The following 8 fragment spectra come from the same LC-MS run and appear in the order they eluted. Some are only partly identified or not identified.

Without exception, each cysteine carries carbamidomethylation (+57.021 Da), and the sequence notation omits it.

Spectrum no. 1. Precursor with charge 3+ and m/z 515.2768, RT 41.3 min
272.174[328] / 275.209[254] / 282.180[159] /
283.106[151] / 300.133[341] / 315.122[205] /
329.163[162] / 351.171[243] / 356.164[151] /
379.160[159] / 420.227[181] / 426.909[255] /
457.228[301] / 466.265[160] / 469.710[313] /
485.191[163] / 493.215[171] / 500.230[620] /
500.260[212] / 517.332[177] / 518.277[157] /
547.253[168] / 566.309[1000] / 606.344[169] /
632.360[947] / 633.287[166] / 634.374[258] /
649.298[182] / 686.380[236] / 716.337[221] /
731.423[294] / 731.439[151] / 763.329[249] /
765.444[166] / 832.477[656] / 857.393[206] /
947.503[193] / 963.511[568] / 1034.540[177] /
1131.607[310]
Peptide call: none found

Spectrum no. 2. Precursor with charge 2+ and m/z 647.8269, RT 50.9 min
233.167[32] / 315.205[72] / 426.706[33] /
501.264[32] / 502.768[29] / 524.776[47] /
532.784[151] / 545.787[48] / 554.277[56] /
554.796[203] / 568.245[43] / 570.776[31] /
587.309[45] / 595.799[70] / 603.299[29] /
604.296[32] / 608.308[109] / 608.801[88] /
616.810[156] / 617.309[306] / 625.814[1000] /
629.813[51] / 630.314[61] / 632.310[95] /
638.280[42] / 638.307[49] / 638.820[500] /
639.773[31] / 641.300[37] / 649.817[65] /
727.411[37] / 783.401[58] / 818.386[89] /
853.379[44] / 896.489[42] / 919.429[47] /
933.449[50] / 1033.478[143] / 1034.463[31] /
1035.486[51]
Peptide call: IFNTWMGEPAK via the M+1 peak, good, 90%
Theoretical neutral mass: 1292.6223 Da
Assignments: 315.205 -> y3; 501.264 -> y5; 632.310 -> y6; 818.386 -> y7; 919.429 -> y8; 1033.478 -> y9; 233.167 -> a2; 638.307 -> parent-H2O++

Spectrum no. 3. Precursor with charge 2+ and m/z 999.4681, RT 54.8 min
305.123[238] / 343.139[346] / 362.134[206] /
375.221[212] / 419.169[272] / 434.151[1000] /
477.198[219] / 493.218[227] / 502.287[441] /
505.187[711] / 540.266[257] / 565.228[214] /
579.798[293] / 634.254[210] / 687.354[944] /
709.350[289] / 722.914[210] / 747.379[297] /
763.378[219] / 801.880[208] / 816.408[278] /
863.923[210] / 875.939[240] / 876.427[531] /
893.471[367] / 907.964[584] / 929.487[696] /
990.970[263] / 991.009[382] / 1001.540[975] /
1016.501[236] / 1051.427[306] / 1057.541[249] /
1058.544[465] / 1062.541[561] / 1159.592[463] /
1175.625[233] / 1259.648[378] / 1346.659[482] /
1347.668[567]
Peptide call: SCWAFSTTGALEGQHFAK, firm, 99%
Theoretical neutral mass: 1996.9101 Da
Assignments: 687.354 -> y6; 816.408 -> y7; 929.487 -> y8; 1057.541 -> y10; 579.798 -> y11++; 1259.648 -> y12; 1346.659 -> y13; 747.379 -> y14++; 875.939 -> y16++; 434.151 -> b3; 505.187 -> b4; 634.254 -> b5-H2O; 1051.427 -> b10-H2O; 565.228 -> internal CWAF; 1347.668 -> y13 iso1

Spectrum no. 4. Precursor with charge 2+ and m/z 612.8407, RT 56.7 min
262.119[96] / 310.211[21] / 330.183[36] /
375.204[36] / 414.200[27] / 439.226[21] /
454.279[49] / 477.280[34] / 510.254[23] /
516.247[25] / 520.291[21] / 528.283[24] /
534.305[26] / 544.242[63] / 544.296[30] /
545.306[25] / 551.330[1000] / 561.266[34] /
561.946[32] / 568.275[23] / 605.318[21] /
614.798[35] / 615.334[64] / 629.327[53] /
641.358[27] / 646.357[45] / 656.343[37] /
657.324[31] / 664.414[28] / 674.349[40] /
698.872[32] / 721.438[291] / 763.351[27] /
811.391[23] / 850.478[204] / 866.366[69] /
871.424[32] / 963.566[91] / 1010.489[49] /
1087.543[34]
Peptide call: FNLEGIPPAPR(me), good, 85%
Theoretical neutral mass: 1223.6663 Da
Assignments: 454.279 -> y4; 551.330 -> y5; 664.414 -> y6; 721.438 -> y7; 850.478 -> y8; 963.566 -> y9; 262.119 -> b2; 375.204 -> b3; 561.266 -> b5; 674.349 -> b6; 534.305 -> y5-NH3; 544.242 -> b5-NH3; 656.343 -> b6-H2O; 657.324 -> b6-NH3; 646.357 -> a6; 414.200 -> internal NLEG

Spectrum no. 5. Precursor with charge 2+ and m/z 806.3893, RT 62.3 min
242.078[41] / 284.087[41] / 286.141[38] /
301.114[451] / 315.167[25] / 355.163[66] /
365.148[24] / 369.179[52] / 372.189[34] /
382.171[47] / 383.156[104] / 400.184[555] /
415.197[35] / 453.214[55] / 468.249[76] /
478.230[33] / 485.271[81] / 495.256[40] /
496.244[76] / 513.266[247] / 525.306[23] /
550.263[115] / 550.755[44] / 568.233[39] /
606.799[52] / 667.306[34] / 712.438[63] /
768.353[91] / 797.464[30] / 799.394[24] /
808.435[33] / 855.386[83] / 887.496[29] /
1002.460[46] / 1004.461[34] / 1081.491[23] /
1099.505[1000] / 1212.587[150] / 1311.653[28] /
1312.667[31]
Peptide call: NGEVIPFSTVDYDR, fair, 75%
Assignments: 453.214 -> y3; 568.233 -> y4; 667.306 -> y5; 768.353 -> y6; 855.386 -> y7; 1002.460 -> y8; 1099.505 -> y9; 550.263 -> y9++; 1212.587 -> y10; 606.799 -> y10++; 1311.653 -> y11; 301.114 -> b3; 400.184 -> b4; 513.266 -> b5; 1081.491 -> y9-H2O; 284.087 -> b3-NH3; 382.171 -> b4-H2O; 383.156 -> b4-NH3; 495.256 -> b5-H2O; 496.244 -> b5-NH3; 372.189 -> a4; 485.271 -> a5; 286.141 -> internal GEV; 1312.667 -> y11 iso1

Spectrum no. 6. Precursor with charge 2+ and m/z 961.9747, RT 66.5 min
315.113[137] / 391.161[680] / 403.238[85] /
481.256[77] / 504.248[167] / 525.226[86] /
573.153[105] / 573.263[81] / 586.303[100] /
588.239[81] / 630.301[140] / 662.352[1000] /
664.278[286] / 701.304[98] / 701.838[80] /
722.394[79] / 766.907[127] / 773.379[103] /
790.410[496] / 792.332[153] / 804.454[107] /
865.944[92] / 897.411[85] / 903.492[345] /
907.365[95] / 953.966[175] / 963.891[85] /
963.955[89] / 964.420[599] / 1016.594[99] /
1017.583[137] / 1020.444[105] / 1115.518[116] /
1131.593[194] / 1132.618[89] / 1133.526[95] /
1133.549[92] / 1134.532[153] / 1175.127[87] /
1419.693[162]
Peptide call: FENICQDLIQPYSAPK, firm, 99%
Theoretical neutral mass: 1921.9244 Da
Assignments: 662.352 -> y6; 790.410 -> y7; 903.492 -> y8; 1016.594 -> y9; 1131.593 -> y10; 1419.693 -> y12; 766.907 -> y13++; 391.161 -> b3; 504.248 -> b4; 664.278 -> b5; 792.332 -> b6; 907.365 -> b7; 1020.444 -> b8; 1133.526 -> b9; 773.379 -> y7-NH3; 701.838 -> y12-NH3++; 1115.518 -> b9-H2O

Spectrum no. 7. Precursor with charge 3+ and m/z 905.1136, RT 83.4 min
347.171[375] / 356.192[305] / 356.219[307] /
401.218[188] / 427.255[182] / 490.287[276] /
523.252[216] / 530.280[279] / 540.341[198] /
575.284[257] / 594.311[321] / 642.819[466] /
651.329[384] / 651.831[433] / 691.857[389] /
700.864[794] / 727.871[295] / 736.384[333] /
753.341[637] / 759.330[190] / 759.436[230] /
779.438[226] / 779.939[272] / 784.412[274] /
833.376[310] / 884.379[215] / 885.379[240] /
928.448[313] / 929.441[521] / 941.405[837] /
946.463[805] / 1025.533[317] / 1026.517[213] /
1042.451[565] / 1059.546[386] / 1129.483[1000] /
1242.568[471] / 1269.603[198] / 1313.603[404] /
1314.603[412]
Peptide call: QFAAE(me)NTGILQNVAISTGMTENDFK, good, 85%
Theoretical neutral mass: 2712.3065 Da
Assignments: 523.252 -> y4; 753.341 -> y6; 884.379 -> y7; 941.405 -> y8; 1042.451 -> y9; 1129.483 -> y10; 1242.568 -> y11; 1313.603 -> y12; 347.171 -> b3; 833.376 -> b8; 946.463 -> b9; 1059.546 -> b10; 759.330 -> b7-NH3; 928.448 -> b9-H2O; 929.441 -> b9-NH3; 356.192 -> internal LQN; 885.379 -> y7 iso1; 1314.603 -> y12 iso1

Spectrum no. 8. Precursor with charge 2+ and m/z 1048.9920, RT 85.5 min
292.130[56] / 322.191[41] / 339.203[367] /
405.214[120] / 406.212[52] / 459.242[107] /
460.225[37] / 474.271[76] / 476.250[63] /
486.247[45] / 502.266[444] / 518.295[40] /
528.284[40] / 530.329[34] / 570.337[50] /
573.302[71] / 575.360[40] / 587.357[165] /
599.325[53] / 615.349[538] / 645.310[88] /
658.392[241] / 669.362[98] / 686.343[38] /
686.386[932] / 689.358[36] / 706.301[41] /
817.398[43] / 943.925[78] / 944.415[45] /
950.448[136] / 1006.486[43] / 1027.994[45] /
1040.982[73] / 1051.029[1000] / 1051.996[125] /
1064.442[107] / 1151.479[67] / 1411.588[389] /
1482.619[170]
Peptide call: PLQYLAPYSGCAMGEHFR, firm, 99%
Theoretical neutral mass: 2095.9608 Da
Assignments: 322.191 -> y2; 459.242 -> y3; 645.310 -> y5; 1064.442 -> y9; 1151.479 -> y10; 1411.588 -> y12; 706.301 -> y12++; 1482.619 -> y13; 943.925 -> y16++; 339.203 -> b3; 502.266 -> b4; 615.349 -> b5; 686.386 -> b6; 669.362 -> b6-NH3; 474.271 -> a4; 587.357 -> a5; 658.392 -> a6; 292.130 -> internal QY; 405.214 -> internal LQY; 476.250 -> internal QYLA; 518.295 -> internal LQYL

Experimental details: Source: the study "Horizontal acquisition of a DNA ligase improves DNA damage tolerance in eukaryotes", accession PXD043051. Material from Adineta vaga was analysed. Sample details: material: whole animal soluble protein extract. The proteins underwent trypsin digestion. Measured on timsTOF Pro.